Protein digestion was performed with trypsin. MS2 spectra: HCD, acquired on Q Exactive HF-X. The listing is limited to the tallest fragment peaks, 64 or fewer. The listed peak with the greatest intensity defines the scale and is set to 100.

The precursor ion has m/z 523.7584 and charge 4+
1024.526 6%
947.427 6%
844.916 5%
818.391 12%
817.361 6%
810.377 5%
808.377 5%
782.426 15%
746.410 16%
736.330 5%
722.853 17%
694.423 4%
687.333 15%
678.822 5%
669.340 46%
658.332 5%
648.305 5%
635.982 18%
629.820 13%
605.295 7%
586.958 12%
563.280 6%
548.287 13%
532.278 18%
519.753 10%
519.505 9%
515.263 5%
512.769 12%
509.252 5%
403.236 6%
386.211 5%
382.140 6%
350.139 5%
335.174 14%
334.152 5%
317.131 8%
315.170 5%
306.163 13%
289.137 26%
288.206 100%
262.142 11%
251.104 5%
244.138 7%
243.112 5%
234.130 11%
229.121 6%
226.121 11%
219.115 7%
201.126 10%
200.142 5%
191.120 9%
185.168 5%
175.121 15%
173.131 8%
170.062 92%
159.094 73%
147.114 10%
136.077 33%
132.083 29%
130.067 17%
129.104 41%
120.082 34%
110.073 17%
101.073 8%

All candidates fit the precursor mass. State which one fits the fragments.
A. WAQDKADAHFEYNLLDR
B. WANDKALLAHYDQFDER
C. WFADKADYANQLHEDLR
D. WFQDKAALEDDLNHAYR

(C)
Matched b and y ions by option: 3 for A, 2 for B, 16 for C and 4 for D.

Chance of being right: 99%
Fragment annotation: 175.121 y1+ | 288.206 y2+ | 403.236 y3+ | 532.278 y4+ | 669.340 y5+ | 335.174 y5++ | 782.426 y6+ | 1024.526 y8+ | 512.769 y8++ | 548.287 y9++ | 629.820 y10++ | 687.333 y11++ | 722.853 y12++ | 563.280 y14+++ | 586.958 y15+++ | 635.982 y16+++ | 386.211 y3-NH3+ | 678.822 y11-NH3++ | 817.361 b7-NH3+ | 306.163 a2+ | 519.505 precursor-NH3++++ | 191.120 int(FA-CO) | 200.142 int(KA) | 201.126 int(DL-CO) | 219.115 int(FA) | 229.121 int(DL) | 243.112 int(NQ) | 315.170 int(ADK) | 350.139 int(ADY) | 382.140 int(HED) | 101.073 imm. Q | 110.073 imm. H | 120.082 imm. F | 136.077 imm. Y | 159.094 imm. W | 519.753 precursor-NH3++++ 13C